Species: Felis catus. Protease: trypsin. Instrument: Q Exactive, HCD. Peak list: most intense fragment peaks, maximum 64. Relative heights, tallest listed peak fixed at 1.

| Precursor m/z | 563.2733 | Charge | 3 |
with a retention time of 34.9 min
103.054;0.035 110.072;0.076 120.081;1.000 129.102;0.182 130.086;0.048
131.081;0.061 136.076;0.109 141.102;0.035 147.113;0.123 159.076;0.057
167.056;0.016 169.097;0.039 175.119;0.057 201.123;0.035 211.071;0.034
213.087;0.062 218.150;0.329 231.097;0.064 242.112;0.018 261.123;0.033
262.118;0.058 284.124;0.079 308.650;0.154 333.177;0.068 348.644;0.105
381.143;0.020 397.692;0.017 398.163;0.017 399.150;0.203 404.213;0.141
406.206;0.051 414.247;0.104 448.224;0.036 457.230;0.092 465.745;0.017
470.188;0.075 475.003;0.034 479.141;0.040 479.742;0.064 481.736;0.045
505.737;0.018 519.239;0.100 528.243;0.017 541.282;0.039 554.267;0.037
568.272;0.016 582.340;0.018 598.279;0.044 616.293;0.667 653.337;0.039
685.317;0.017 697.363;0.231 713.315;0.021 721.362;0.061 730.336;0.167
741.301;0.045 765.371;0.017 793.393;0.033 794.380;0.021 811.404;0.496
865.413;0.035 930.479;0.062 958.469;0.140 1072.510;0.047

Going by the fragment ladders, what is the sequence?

Precursor m/z 563.2733, charge 3+, neutral mass 1686.798 Da.

y ladder (C-terminus first), start = water + proton (19.018):
y1 147.113: +128.095 = K
y2 218.150: +71.037 = A
y3 333.177: +115.027 = D
y4 404.213: +71.036 = A
y5 519.239: +115.026 = D
y6 616.293: +97.054 = P
y7 730.336: +114.043 = N
Gap between the last y ion and the whole peptide (MH+): 957.47 = unidentified residues

b series, reading in from the N-terminus, initial value a proton (1.007):
b2 159.076: +158.069 = a mass that would fit A + S, or G + T
b4 414.247: +255.171 = a mass that would fit R + V
b6 582.340: +168.093 = a mass that would fit A + P
b7 697.363: +115.023 = D
b8 811.404: +114.041 = N
b9 958.469: +147.065 = F
b10 1072.510: +114.041 = N

Together the steps give [gap 158.069][gap 255.171][gap 168.093]DNFNPDADAK, with each open stretch written as its mass.

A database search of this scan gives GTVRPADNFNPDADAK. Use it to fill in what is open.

The gap of 158.069 is GT, calculated 158.069.
The gap of 255.171 is VR, calculated 255.170.
The gap of 168.093 is PA, calculated 168.090.
Its calculated mass is 1686.796 Da, and the precursor gives 1686.798.

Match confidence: 0.99
Assigned peaks: immonium F = 120.081, y_1-H2O = 129.102, y_1-NH3 = 130.086, a_2 = 131.081, internal PA-CO = 141.102, y_1 = 147.113, b_2 = 159.076, internal PA = 169.097, y_2-NH3 = 201.123, internal PD = 213.087, y_2 = 218.150, internal NF = 262.118, internal PAD = 284.124, y_6(2+) = 308.650, y_3 = 333.177, b_8-NH3(2+) = 397.692, internal PDAD = 399.150, y_4 = 404.213, b_8(2+) = 406.206, b_4 = 414.247, internal PDADA = 470.188, b_9(2+) = 479.742, y_5 = 519.239, b_6 = 582.340, y_6-H2O = 598.279, y_6 = 616.293, b_7 = 697.363, y_7-NH3 = 713.315, y_7 = 730.336, y_14(2+) = 765.371, b_8-H2O = 793.393, b_8-NH3 = 794.380, b_8 = 811.404, a_9 = 930.479, b_9 = 958.469, b_10 = 1072.510